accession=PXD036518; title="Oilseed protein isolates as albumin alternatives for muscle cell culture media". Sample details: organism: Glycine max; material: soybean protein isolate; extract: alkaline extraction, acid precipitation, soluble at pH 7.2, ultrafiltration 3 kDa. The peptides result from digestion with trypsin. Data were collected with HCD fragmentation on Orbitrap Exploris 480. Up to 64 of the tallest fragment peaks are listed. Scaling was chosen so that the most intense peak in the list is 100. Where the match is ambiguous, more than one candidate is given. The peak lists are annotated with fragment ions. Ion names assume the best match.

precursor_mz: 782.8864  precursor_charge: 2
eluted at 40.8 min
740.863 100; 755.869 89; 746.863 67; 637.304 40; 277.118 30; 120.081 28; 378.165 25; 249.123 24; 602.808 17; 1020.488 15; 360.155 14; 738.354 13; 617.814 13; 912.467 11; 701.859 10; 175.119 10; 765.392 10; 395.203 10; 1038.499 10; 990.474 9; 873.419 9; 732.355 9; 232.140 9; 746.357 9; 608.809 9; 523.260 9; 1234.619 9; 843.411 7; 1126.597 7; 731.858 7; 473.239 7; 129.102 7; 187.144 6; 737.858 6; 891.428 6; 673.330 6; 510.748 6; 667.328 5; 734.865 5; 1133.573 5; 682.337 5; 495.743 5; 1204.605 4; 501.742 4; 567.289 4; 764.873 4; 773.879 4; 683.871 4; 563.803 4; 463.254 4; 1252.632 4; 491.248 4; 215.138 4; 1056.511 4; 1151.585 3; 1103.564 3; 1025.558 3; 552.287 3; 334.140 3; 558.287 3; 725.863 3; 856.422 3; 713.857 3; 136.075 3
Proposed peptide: no confident match
Measured neutral mass: 1563.758 Da